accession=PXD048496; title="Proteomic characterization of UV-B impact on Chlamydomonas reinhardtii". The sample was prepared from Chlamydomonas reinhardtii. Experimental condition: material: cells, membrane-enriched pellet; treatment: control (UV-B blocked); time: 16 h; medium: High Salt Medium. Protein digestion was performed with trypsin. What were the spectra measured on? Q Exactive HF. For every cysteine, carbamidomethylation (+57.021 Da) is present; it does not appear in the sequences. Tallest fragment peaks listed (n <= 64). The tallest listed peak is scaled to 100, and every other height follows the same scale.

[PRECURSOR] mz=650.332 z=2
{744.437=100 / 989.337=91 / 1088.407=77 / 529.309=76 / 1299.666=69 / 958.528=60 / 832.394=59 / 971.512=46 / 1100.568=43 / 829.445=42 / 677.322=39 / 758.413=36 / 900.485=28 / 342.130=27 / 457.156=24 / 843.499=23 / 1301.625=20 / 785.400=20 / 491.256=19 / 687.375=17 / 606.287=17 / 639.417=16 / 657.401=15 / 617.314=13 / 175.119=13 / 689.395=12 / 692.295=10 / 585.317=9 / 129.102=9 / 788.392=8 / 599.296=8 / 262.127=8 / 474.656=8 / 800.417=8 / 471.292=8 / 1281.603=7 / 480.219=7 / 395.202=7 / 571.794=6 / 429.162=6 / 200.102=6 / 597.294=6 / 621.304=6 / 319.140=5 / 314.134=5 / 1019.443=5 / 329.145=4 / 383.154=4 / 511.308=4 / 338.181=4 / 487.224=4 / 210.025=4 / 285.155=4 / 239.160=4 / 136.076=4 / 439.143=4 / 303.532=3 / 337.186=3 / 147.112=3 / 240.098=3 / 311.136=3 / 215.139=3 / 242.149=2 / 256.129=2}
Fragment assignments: 175.12 (y1 +R); 687.38 (y7); 758.41 (y8 +A); 829.45 (y9 +A); 900.49 (y10 +A); 971.51 (y11 +A); 1100.57 (y12 +E); 200.10 (b2 +AQ); 329.15 (b3 +E); 311.14 (b3-H2O); 383.15 (b4-NH3); 1299.67 (p); 242.15 (int AAV); 285.16 (int AAAA)
Call: AQEAAAAAAVAAER (0.90)
Calculated monoisotopic mass: 1298.6579 Da; From protein: Carbohydrate kinase PfkB domain-containing protein (CHLRE_01g045640v5, A0A2K3E7Q3); Protein positions: 350-363; Organism: Chlamydomonas reinhardtii; Observed mass: 1298.649 Da; Order not shown by the fragments: A1-Q2, A8-E13